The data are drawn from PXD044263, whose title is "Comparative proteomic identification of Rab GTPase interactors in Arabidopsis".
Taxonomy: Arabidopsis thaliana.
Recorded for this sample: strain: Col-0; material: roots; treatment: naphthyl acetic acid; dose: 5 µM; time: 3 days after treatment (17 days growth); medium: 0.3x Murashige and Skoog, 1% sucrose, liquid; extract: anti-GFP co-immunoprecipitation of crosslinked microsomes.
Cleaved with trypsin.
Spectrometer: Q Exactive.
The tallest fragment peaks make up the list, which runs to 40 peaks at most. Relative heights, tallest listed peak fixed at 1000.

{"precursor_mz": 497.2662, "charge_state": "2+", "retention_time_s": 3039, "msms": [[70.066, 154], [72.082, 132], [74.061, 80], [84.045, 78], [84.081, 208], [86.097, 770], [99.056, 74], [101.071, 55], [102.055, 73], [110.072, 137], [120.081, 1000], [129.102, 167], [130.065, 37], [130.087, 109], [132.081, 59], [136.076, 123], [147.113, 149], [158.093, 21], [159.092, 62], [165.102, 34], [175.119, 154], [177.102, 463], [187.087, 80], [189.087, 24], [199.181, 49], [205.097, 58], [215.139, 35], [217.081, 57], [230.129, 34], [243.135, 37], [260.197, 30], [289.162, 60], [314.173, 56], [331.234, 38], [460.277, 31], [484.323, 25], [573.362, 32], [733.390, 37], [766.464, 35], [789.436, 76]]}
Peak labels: y1 +K 147.113, y2 +I 260.197, y3 +A 331.234, y4 +E 460.277, y5 +I 573.362, y7 +SE 789.436, b2 +GF 205.097, y1-H2O 129.102, y1-NH3 130.087, b2-H2O 187.087, a2 177.102, int(SE-CO) 189.087, int(EI-CO) 215.139, int(SE) 217.081, int(EI) 243.135, int(IEA) 314.173, immonium E-H2O 84.045, immonium K-NH3 84.081, immonium L/I 86.097, immonium E 102.055, immonium F 120.081
Peptide matches:
1) GFSEIEAIK - confident
Molecular formula: C45H72N10O15 | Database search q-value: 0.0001 | Order taken from the database: G1-F2, S3-E4